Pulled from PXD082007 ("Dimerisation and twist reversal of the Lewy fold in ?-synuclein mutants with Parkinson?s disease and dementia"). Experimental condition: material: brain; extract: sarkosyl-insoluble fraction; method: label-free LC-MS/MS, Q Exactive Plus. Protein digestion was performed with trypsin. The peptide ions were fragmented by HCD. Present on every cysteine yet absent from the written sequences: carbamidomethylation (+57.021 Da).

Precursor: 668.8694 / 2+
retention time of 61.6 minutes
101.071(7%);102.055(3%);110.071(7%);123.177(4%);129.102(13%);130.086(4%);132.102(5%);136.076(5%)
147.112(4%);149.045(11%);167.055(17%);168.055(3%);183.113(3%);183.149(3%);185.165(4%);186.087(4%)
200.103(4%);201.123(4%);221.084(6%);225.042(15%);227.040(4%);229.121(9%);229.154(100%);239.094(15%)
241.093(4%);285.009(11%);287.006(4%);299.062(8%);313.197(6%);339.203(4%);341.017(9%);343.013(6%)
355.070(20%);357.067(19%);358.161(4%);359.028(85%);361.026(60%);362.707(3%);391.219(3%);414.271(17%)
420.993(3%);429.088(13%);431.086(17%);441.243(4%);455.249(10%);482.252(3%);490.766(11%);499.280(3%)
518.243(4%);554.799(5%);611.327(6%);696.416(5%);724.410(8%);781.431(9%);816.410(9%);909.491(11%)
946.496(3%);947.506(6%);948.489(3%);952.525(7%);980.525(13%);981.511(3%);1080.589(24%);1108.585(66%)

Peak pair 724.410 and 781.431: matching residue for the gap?
The distance between the peaks is 57.021, which fits the residue mass of glycine (G), 57.021.

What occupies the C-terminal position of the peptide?
L/I, leucine or isoleucine.

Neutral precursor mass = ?
1335.724 Da, i.e. (m/z − 1.00728) × 2.

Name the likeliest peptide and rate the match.
VGRPSNIGQAQPI
Probability: 99%

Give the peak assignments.
132.102 → y1
229.154 → y2
313.197 → b3
611.327 → b6
724.410 → b7
362.707 → b7 2+
781.431 → b8
391.219 → b8 2+
909.491 → b9
455.249 → b9 2+
980.525 → b10
490.766 → b10 2+
1108.585 → b11
554.799 → b11 2+
339.203 → y3-H2O
482.252 → b10-NH3 2+
129.102 → a2
696.416 → a7
952.525 → a10
1080.589 → a11
101.071 → immonium Q

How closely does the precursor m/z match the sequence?
From the calculated m/z, 668.8702, an error of -1.2 ppm follows.

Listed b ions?
b3, b6, b7, b8, b9, b10 and b11.

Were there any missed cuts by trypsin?
The peptide contains none.

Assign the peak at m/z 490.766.
Peak m/z 490.766 -> b10 2+: the first 10 residues (VGRPSNIGQA), charge 2+.